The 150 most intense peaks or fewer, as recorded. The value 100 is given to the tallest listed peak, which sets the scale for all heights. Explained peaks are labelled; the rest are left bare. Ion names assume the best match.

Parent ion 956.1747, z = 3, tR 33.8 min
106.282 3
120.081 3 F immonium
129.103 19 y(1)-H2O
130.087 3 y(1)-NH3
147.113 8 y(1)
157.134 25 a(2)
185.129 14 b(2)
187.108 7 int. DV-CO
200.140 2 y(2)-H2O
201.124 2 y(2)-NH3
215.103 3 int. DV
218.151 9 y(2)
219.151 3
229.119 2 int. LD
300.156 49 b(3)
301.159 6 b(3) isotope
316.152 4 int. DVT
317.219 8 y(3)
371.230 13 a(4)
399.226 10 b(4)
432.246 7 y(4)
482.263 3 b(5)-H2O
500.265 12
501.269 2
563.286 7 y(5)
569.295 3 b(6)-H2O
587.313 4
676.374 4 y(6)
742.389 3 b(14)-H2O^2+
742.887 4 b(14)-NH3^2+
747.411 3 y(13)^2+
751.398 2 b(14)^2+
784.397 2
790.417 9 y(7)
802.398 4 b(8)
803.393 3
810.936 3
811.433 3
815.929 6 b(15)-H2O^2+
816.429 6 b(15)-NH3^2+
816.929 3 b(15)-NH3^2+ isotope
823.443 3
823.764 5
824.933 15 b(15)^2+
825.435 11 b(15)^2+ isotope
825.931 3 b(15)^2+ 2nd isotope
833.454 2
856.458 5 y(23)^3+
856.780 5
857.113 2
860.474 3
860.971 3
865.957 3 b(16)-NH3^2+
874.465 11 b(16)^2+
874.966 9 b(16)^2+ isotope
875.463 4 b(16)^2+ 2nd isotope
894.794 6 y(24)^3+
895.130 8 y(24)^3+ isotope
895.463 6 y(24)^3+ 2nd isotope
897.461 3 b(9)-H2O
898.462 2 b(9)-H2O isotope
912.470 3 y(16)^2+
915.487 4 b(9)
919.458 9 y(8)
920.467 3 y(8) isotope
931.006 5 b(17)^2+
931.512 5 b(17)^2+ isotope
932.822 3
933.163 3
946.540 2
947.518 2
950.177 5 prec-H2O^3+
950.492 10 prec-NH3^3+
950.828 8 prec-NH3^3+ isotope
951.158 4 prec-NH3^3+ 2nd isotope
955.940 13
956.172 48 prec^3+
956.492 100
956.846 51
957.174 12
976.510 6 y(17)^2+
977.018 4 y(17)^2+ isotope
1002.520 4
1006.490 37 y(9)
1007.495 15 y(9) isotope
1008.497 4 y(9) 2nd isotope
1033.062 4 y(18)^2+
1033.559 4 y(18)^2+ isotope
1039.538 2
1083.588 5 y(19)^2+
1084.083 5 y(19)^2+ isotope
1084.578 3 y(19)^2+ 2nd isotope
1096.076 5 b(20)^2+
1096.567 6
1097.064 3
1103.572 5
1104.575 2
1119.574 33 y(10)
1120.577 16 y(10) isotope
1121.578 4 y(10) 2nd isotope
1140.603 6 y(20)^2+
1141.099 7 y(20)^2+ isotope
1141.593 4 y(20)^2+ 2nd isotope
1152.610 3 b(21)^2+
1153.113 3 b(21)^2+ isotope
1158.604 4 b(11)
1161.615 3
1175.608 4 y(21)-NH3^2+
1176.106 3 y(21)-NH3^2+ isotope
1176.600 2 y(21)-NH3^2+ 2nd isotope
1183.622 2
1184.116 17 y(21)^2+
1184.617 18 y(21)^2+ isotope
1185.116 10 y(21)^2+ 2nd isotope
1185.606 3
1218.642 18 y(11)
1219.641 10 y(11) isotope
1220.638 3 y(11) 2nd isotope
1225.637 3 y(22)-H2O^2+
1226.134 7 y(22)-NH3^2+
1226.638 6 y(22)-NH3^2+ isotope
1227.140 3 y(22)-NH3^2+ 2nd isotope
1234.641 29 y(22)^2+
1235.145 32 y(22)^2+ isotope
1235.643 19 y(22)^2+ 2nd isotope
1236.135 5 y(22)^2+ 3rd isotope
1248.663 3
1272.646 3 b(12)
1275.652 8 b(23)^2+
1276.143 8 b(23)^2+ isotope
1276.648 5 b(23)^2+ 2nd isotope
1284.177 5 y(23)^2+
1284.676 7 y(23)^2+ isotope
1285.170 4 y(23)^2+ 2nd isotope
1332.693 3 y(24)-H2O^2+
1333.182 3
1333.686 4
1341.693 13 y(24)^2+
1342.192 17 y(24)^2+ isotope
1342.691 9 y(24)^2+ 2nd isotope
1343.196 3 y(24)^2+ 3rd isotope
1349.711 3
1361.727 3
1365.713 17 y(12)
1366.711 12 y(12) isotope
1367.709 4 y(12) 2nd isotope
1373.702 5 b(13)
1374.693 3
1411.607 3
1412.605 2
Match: ALDVTSNTLKDNTKFVISENIMDVAK
Estimated confidence: about even, 50%
Lower-ranked matches: ALDVTSNTLKDNTKFVISENLMDVAK - about even, 50%

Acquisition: Species in the dataset: Nitratidesulfovibrio vulgaris str. Hildenborough and Methanococcus maripaludis S2. Conditions of this sample: treatment: monoculture; material: whole cells; medium: CCMA medium, anaerobic, 37 °C; time: stationary phase. The digestion used trypsin. Mass spectrometer: Orbitrap Exploris 480. Fragmentation method: HCD.